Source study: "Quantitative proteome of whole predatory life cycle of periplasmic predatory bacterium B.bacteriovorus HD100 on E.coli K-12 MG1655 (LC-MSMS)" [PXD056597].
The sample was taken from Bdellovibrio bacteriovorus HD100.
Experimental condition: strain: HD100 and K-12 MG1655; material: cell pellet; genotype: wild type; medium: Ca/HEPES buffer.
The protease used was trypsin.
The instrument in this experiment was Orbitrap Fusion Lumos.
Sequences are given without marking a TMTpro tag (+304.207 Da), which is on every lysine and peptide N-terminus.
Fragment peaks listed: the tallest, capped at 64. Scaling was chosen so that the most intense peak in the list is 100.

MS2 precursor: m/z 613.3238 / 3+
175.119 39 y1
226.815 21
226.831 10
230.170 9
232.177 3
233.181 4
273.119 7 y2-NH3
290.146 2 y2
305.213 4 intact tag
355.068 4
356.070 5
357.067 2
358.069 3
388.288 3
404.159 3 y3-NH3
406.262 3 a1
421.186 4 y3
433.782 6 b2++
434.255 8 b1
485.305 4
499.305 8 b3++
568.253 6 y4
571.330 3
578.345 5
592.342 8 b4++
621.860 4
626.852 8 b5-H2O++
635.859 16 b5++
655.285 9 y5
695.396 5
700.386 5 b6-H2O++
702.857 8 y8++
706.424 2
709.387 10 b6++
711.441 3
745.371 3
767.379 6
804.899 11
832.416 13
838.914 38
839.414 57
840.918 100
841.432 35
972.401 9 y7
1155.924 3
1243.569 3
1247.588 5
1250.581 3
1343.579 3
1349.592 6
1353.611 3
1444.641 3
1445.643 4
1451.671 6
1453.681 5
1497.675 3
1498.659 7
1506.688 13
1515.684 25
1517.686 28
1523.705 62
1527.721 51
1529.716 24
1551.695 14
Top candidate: EKMWSFMDR
Assignment confidence: high, 99%
Other contenders: nothing close
Modified residues: only the fixed ones
Molecular formula: C70[13C]14H130N16[15N]4O21S2
Precursor mass error: -0.9 ppm
Bonds covered: 8 of 8
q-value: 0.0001
Species: Bdellovibrio bacteriovorus
Precursor neutral mass: 1836.950 Da
Stretches of unproven order: none